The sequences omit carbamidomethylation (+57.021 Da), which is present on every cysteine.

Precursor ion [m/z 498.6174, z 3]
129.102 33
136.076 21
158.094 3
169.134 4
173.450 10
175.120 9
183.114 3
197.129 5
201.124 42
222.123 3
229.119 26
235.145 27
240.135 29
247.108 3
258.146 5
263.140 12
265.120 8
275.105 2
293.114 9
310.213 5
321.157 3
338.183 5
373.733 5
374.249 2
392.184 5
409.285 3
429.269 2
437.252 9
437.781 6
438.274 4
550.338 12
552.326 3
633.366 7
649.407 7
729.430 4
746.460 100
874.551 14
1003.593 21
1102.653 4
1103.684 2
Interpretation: VEYVEKPVIVYR (near certain, 99%)
Modifications: none
Elemental formula: C71H112N16O19
Monoisotopic mass: 1492.8290 Da
Precursor error: +0.9 ppm
Share of listed intensity explained: 87%
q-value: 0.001
From protein: Major outer membrane protein (HMPREF0397_1003, D5RCR8)
Measured neutral mass: 1492.830 Da
Stretches of unproven order: V1-E2
Interpreted peaks:
imm(Y) 136.076
y1-NH3 158.094
int. PV-CO 169.134
y1 175.120
int. PV 197.129
a2 201.124
b2 229.119
int. YV-CO 235.145
int. EK-H2O 240.135
int. EK 258.146
int. YV 263.140
int. EY-CO 265.120
int. EY-H2O 275.105
int. EY 293.114
int. PVI 310.213
y2-NH3 321.157
y2 338.183
y6 2+ 373.733
b3 392.184
int. PVIV 409.285
y7-NH3 2+ 429.269
y3 437.252
y7 2+ 437.781
y4 550.338
y10 2+ 633.366
y5 649.407
y6-NH3 729.430
y6 746.460
y7 874.551
y8 1003.593
y9 1102.653

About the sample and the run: Sample origin: Fusobacterium nucleatum subsp. nucleatum ATCC 23726. Experimental condition: strain: ATCC 23726. Cleavage enzyme: trypsin. MS2 spectra: HCD, acquired on Orbitrap Fusion.